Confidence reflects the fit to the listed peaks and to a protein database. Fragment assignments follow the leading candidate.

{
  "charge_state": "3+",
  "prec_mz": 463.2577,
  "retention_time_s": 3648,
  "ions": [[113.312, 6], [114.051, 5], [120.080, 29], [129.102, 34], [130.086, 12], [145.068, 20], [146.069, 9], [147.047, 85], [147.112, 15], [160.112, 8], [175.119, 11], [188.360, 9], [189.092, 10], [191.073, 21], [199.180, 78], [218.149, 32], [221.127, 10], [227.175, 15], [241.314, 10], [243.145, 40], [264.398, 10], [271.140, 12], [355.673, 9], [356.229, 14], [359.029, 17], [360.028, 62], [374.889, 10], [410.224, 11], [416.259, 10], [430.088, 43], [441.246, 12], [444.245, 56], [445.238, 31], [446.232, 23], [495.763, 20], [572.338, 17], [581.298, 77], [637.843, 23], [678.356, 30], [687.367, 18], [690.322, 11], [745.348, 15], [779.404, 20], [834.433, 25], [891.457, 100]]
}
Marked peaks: y1 (147.112), y2 (218.149), y4 (444.245), y5 (572.338), y6 (687.367), y7 (834.433), y8 (891.457), y8²⁺ (446.232), y9²⁺ (495.763), y12²⁺ (581.298), y13²⁺ (637.843), b2 (227.175), y1-H2O (129.102), y1-NH3 (130.086), a2 (199.180), GGGV internal (271.140), immonium F (120.080)
Possible sequences:
* LLGGGVGFDKPEAK - almost certain
Calculated mass: 1386.7507 Da
Precursor error: +0.4 ppm
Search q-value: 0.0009
Order not fixed by the main ion series: P11-E12

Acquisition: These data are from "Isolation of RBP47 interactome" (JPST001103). Material from Arabidopsis thaliana was analysed. Sample details: material: leaf; extract: anti-GFP immunoprecipitate, on-bead tryptic digest. The digestion used trypsin. The measurements were made on LTQ Orbitrap.